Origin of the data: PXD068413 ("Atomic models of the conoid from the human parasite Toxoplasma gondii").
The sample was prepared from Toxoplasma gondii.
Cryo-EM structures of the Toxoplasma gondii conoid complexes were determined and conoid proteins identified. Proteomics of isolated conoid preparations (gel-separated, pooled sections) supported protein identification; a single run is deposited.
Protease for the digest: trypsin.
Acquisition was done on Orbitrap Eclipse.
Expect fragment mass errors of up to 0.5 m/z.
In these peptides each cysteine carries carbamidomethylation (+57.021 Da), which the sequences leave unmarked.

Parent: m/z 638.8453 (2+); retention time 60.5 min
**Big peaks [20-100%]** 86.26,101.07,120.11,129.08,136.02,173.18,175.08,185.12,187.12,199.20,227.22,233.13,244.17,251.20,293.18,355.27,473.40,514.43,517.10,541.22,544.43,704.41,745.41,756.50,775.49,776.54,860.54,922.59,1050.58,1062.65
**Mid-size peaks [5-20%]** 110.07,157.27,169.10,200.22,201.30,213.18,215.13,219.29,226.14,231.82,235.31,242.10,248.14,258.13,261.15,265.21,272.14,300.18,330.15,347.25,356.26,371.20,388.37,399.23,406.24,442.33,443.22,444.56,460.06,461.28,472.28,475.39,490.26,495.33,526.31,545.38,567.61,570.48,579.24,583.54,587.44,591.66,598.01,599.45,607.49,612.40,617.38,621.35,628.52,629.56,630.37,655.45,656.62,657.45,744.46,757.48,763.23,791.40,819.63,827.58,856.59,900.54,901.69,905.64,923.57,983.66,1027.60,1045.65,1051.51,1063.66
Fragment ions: 175.08 [y1 +R] | 473.40 [y4 +GQL] | 544.43 [y5 +A] | 704.41 [y6 +C] | 775.49 [y7 +A] | 922.59 [y8 +F] | 1050.58 [y9 +Q] | 227.22 [b2 +LL] | 355.27 [b3 +Q] | 199.20 [a2] | 120.11 [immonium F] | 545.38 [y5 iso1] | 776.54 [y7 iso1] | 923.57 [y8 iso1] | 1051.51 [y9 iso1]
Potential peptides:
* LLQFACAGQLR	99%
Mods: only the fixed ones; Calculated monoisotopic mass: 1275.6758 Da; Intensity explained: 29%; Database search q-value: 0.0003; Species: Toxoplasma gondii; Measured neutral mass: 1275.676 Da; Order not shown by the fragments: G8-L10